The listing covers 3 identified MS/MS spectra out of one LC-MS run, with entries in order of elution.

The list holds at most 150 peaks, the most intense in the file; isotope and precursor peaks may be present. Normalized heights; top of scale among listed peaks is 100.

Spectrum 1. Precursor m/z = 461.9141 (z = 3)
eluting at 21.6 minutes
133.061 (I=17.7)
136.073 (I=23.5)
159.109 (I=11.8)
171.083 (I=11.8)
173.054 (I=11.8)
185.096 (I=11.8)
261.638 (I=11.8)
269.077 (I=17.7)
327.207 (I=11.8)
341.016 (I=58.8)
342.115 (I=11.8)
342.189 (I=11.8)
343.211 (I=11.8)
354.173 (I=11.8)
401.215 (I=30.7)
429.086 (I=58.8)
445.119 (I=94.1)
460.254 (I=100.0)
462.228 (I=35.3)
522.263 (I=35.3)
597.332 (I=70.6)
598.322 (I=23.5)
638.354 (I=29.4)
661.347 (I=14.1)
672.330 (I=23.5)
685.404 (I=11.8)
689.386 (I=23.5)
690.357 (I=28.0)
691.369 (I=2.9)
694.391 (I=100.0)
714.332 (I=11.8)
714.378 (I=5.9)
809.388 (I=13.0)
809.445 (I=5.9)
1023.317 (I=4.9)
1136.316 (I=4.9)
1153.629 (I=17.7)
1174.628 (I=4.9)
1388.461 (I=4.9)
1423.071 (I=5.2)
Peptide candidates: {"ETPPPPAPPVPER": "90%"}
Protein: Importin beta-like SAD2 homolog (LOC101514827, A0A1S2YPY0) | Residues: 789-801 | Species: Cicer arietinum | Observed mass: 1382.720 Da
Peak assignments:
  401.22 y3
  460.25 PPPPA internal
  522.26 b5
  597.33 y5
  672.33 b7-H2O
  690.36 b7
  694.39 y6
  1153.63 y11

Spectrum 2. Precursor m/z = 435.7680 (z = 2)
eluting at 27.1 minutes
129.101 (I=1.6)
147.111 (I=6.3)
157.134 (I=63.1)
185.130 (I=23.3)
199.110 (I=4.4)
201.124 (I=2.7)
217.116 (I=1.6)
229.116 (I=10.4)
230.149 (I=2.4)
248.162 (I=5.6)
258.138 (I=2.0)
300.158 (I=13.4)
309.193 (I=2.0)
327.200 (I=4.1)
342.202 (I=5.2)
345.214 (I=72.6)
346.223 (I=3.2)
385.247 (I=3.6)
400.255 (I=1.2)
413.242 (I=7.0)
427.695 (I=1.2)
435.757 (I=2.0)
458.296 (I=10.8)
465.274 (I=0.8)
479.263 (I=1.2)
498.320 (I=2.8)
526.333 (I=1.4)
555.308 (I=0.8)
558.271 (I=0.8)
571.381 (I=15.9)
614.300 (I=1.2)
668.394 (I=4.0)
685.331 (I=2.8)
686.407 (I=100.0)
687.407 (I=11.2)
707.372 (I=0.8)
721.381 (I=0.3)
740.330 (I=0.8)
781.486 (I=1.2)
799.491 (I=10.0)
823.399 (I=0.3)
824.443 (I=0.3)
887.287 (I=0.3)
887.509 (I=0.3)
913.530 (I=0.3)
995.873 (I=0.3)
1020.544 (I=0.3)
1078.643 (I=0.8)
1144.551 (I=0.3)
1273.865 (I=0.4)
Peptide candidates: {"ALDLIPTK": "99%"}
Protein: Fructose-1,6-bisphosphatase, cytosolic (LOC101493514, A0A1S2Z7W8) | Residues: 305-312 | Species: Cicer arietinum | Observed mass: 869.521 Da
Peak assignments:
  129.10 y1-H2O
  147.11 y1
  157.13 a2
  185.13 b2
  199.11 PT internal
  230.15 y2-H2O
  248.16 y2
  300.16 b3
  327.20 y3-H2O
  342.20 LDL internal
  345.21 y3
  385.25 a4
  400.26 y7²⁺
  413.24 b4
  458.30 y4
  526.33 b5
  571.38 y5
  668.39 y6-H2O
  686.41 y6
  687.41 y6 isotope
  781.49 y7-H2O
  799.49 y7

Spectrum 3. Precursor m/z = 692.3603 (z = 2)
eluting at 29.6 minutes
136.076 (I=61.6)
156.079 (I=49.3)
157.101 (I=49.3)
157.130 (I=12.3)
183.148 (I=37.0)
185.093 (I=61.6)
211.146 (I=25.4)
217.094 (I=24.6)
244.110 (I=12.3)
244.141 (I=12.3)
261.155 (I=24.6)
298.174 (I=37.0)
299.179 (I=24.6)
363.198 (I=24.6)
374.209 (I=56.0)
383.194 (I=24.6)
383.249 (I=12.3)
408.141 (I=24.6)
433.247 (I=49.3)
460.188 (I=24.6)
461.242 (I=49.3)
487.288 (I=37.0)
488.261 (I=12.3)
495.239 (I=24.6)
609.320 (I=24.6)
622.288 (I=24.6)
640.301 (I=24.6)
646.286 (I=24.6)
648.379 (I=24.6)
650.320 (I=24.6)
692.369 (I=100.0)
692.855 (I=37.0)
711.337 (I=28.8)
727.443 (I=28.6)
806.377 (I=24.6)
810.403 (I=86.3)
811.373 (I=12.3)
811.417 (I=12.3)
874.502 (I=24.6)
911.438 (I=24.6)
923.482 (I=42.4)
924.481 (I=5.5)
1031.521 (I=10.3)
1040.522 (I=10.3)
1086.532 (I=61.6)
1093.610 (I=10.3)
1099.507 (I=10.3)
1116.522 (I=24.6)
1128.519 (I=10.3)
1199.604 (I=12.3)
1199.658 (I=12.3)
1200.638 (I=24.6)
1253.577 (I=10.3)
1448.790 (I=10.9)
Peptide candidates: {"SPLYIVAESYGGK": "99%"}
Protein: Carboxypeptidase (LOC101514938, A0A1S2YKM2) | Residues: 156-168 | Species: Cicer arietinum | Observed mass: 1382.706 Da
Peak assignments:
  136.08 imm(Y)
  157.10 a2
  185.09 b2
  261.16 y3
  298.17 b3
  374.21 PLY internal
  433.25 a4
  461.24 b4
  622.29 y6-H2O
  640.30 y6
  692.37 p²⁺
  711.34 y7
  810.40 y8
  923.48 y9
  924.48 y9 isotope
  1086.53 y10
  1199.66 y11

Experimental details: The sample analysed here came from Cicer arietinum. Phosphoproteome study of chickpea seeds across three sequential developmental phases (nutrient synthesis, accumulation and utilization), spanning the photoheterotrophic developing seed to mature and germinating seeds. TiO2-enriched phosphopeptides from each phase were analysed in triplicate. The enzyme used for digestion was trypsin. Acquisition instrument: TripleTOF 6600.